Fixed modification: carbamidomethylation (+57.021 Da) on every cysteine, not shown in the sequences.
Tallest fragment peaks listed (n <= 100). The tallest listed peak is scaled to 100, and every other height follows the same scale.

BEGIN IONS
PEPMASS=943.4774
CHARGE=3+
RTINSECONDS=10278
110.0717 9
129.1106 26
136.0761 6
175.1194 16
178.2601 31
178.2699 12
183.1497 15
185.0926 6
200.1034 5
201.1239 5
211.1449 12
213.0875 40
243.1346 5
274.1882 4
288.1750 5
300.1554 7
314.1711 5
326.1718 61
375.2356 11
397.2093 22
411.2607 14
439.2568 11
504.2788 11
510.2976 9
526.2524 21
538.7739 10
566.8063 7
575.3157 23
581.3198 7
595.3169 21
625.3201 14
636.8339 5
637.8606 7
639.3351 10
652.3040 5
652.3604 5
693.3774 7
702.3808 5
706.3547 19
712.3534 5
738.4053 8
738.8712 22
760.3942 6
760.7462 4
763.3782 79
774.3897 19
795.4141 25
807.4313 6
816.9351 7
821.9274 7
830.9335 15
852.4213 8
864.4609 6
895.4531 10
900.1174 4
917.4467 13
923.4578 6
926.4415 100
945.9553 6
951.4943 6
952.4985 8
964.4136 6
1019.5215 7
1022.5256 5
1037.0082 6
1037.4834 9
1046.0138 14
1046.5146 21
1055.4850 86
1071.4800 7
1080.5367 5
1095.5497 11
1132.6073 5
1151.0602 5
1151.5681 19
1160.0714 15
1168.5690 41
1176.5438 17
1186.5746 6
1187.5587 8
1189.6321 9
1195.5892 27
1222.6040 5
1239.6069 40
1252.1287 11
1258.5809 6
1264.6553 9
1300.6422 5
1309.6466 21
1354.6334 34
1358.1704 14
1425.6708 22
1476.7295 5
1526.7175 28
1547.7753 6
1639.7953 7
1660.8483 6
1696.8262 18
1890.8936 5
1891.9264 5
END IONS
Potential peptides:
  IPDLAEVSIGHGLTADALEYGMAETVR, 99%
Cleavages seen: 25 of 26; Organism: Rhizobium etli; Observed mass: 2827.410 Da
Assigned peaks: 110.0717 = imm(H), 136.0761 = imm(Y), 175.1194 = y1+, 183.1497 = a2+, 185.0926 = int. PD-CO, 201.1239 = int. SI, 211.1449 = b2+, 213.0875 = int. PD, 243.1346 = int. LE, 274.1882 = y2+, 300.1554 = int. DLA, 314.1711 = int. LAE, 326.1718 = b3+, 375.2356 = y3+, 397.2093 = int. PDLA, 411.2607 = a4+, 439.2568 = b4+, 504.2788 = y4+, 510.2976 = b5+, 526.2524 = int. PDLAE, 566.8063 = b11++, 575.3157 = y5+, 595.3169 = b12++, 625.3201 = int. PDLAEV, 639.3351 = b6+, 693.3774 = b14-H2O++, 702.3808 = b14++, 706.3547 = y6+, 738.4053 = b7+, 763.3782 = y7+, 795.4141 = b16++, 807.4313 = b8-H2O+, 821.9274 = b17-H2O++, 830.9335 = b17++, 917.4467 = y17++, 926.4415 = y8+, 945.9553 = y18++, 1037.0082 = y20-H2O++, 1037.4834 = y9-H2O+, 1046.0138 = y20++, 1046.5146 = y20++ isotope, 1055.4850 = y9+, 1095.5497 = y21++, 1132.6073 = b11+, 1151.0602 = y22-H2O++, 1160.0714 = y22++, 1168.5690 = y10+, 1186.5746 = y23-H2O++, 1189.6321 = b12+, 1195.5892 = y23++, 1239.6069 = y11+, 1252.1287 = y24++, 1300.6422 = y25-H2O++, 1309.6466 = y25++, 1354.6334 = y12+, 1358.1704 = y26++, 1425.6708 = y13+, 1526.7175 = y14+, 1639.7953 = y15+, 1660.8483 = b17+, 1696.8262 = y16+, 1890.8936 = y18+

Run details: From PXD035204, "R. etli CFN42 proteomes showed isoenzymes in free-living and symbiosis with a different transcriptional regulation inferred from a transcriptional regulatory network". The sample comes from Rhizobium etli CFN 42. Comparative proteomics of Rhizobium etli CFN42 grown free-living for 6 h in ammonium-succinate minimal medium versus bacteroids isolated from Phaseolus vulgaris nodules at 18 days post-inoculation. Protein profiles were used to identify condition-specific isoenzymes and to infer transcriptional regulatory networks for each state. Sample conditions: strain: CFN42; material: free-living cells; setting: free-living culture; time: 6 h growth; medium: minimal medium with ammonium chloride and succinate. Digestion enzyme: trypsin. Recorded with HCD fragmentation (instrument: LTQ).